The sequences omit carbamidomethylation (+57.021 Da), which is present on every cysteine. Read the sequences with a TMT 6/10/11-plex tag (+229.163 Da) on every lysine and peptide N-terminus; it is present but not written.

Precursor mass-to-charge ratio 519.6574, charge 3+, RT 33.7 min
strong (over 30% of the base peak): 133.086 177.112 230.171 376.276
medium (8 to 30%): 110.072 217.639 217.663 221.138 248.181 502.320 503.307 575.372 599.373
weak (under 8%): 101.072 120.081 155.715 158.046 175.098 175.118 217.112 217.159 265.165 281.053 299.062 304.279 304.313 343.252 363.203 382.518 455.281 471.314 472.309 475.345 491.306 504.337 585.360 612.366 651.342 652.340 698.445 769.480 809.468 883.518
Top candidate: IQQVANVAQK
Assignment confidence: 99%
Other contenders: none found
Formula: C63[13C]8H123N17[15N]2O19
Error: +3.3 ppm
Explained intensity: 30%
Bonds covered: 9 of 9
Order taken from the database: none
Labelled peaks:
  376.276 y1
  504.337 y2
  575.372 y3
  343.252 b1
  471.314 b2
  599.373 b3
  698.445 b4
  769.480 b5
  883.518 b6
  101.072 Imm-Q
  230.171 whole tag

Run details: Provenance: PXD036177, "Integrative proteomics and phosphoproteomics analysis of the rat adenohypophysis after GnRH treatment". The origin of the sample is Rattus norvegicus. The digestion used trypsin. Run on Q Exactive HF, fragmented with HCD.